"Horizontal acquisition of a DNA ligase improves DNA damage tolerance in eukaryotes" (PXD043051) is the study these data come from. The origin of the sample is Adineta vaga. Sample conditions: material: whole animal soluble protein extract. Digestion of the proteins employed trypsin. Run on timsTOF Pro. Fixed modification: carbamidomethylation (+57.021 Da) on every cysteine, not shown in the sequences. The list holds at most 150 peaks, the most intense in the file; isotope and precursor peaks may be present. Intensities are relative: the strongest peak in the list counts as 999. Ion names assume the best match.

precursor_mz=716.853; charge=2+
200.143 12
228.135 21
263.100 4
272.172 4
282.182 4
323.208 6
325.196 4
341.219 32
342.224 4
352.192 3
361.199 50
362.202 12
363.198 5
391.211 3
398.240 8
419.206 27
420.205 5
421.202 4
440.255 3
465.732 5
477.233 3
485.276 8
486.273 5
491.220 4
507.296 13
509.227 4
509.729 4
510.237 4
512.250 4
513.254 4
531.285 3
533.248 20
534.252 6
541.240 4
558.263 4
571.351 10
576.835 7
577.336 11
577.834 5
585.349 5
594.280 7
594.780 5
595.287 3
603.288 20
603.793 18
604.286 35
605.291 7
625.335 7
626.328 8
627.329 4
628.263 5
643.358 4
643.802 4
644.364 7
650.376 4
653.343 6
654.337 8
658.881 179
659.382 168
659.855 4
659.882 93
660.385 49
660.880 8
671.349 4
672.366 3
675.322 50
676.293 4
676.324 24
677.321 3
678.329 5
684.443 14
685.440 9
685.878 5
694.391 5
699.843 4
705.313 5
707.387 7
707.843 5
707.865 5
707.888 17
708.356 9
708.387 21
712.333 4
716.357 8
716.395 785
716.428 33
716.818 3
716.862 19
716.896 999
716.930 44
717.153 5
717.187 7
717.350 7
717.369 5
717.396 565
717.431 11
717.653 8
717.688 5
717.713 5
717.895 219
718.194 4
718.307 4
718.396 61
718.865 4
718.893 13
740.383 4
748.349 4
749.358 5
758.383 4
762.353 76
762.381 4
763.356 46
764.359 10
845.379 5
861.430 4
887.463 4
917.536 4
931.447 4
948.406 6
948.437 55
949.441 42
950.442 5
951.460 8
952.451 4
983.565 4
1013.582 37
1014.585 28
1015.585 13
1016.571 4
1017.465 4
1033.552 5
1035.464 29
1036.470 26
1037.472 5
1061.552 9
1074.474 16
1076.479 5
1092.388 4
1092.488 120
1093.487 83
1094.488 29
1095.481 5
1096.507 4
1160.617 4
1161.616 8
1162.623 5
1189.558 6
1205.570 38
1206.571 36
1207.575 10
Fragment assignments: 1092.49 -> y10+, 1093.49 -> y10+ isotope, 762.35 -> y7+, 948.44 -> y8+, 361.20 -> y2+, 675.32 -> y6+, 763.36 -> y7+ isotope, 949.44 -> y8+ isotope, 1205.57 -> y11+, 1206.57 -> y11+ isotope, 604.29 -> y5+, 341.22 -> b3+, 1094.49 -> y10+ 2nd isotope, 1035.46 -> y9+, 1036.47 -> y9+ isotope, 676.32 -> y6+ isotope, 228.14 -> b2+, 603.29 -> y11++, 533.25 -> y4+, 603.79 -> y11++ isotope, 1074.47 -> y10-H2O+, 362.20 -> y2+ isotope, 764.36 -> y7+ 2nd isotope, 1207.58 -> y11+ 2nd isotope, 398.24 -> b4+, 485.28 -> b5+, 605.29 -> y5+ isotope, 594.28 -> y11-H2O++, 323.21 -> b3-H2O+, 534.25 -> y4+ isotope, 653.34 -> b6-H2O+, 1037.47 -> y9+ 2nd isotope, 594.78 -> y11-H2O++ isotope, 707.84 -> p-H2O++, 950.44 -> y8+ 2nd isotope, 342.22 -> b3+ isotope, 509.23 -> y9-H2O++, 758.38 -> b7+, 671.35 -> b6+, 643.36 -> a6+, 509.73 -> y9-H2O++ isotope, 595.29 -> y11-H2O++ 2nd isotope
Putative peptide: NLIGSWSAAGDWR
Probability: 99%
Modifications: none; Chemical formula: C64H93N19O19; Bond coverage: 9 of 12; Neutral mass: 1431.691 Da; Order not shown by the fragments: N1-L2, G10-D11, W12-R13
Probable co-eluting peptide: DFRPTMLSIVPR, 2+, precursor 716.39. Ions: 263.10 -> b2+, 272.17 -> y2+, 419.21 -> b3+, 684.44 -> y6+, 748.35 -> b6+, 861.43 -> b7+, 1013.58 -> y9+, 1061.55 -> b9+, 1160.62 -> b10+